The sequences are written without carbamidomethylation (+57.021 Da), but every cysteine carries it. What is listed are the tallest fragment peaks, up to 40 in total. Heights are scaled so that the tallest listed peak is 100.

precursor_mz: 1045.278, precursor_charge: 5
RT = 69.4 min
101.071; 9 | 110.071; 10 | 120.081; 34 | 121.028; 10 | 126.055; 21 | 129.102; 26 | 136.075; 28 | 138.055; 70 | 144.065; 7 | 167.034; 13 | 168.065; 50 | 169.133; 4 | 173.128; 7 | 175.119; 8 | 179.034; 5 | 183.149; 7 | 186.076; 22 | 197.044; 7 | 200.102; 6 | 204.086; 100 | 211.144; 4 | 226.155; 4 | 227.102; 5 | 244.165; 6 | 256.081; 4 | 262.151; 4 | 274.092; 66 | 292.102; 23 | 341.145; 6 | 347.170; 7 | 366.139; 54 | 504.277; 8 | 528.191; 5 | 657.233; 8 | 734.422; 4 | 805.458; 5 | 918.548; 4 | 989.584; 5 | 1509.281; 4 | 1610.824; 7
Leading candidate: none found
Neutral mass: 5221.354 Da

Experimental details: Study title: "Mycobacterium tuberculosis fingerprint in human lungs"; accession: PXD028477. Species listed for the study: Homo sapiens and Mycobacterium tuberculosis H37Rv. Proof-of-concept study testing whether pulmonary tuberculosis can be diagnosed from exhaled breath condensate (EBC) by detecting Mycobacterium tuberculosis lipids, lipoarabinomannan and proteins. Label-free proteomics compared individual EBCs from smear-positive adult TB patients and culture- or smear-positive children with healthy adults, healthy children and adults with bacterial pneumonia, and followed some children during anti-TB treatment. Sample details: material: exhaled breath condensate; extract: total protein, trypsin digest. Cleaved with trypsin. Spectra from Q Exactive HF-X.